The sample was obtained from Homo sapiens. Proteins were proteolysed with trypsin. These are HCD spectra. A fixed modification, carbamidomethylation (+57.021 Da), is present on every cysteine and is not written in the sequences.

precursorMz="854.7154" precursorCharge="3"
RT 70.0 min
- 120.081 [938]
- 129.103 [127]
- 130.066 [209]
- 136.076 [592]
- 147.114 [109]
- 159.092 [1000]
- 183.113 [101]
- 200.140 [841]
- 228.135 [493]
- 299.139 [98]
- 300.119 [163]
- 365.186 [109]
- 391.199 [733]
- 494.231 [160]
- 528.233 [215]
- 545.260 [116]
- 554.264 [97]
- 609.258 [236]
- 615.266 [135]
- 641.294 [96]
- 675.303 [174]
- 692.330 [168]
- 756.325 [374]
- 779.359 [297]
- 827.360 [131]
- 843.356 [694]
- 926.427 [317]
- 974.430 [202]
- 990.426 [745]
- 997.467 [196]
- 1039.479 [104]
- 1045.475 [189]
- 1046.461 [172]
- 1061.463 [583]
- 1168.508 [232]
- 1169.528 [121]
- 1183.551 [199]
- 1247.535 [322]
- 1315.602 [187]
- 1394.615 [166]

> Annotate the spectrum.
147.11 = y1+ +K; 365.19 = y3+ +M(+15.99)A; 494.23 = y4+ +E; 609.26 = y5+ +D; 756.33 = y6+ +F; 843.36 = y7+ +S; 990.43 = y8+ +F; 1061.46 = y9+ +A; 1247.54 = y10+ +W; 1394.62 = y11+ +F; 228.14 = b2+ +NL; 391.20 = b3+ +Y; 554.26 = b4+ +Y; 641.29 = b5+ +S; 1039.48 = b9+; 1168.51 = b10+ +E; 1315.60 = b11+ +F; 129.10 = y1-H2O+; 545.26 = y5-CH4SO+; 692.33 = y6-CH4SO+; 779.36 = y7-CH4SO+; 926.43 = y8-CH4SO+; 997.47 = y9-CH4SO+; 1183.55 = y10-CH4SO+; 615.27 = y10-H2O++; 200.14 = a2+; 300.12 = int SPD; 528.23 = int PDSVE; 675.30 = int PDSVEF; 120.08 = imm(F); 136.08 = imm(Y); 159.09 = imm(W)

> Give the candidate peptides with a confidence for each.
NLYYSPDSVEFWAFSFDEM(+15.99)AK 99%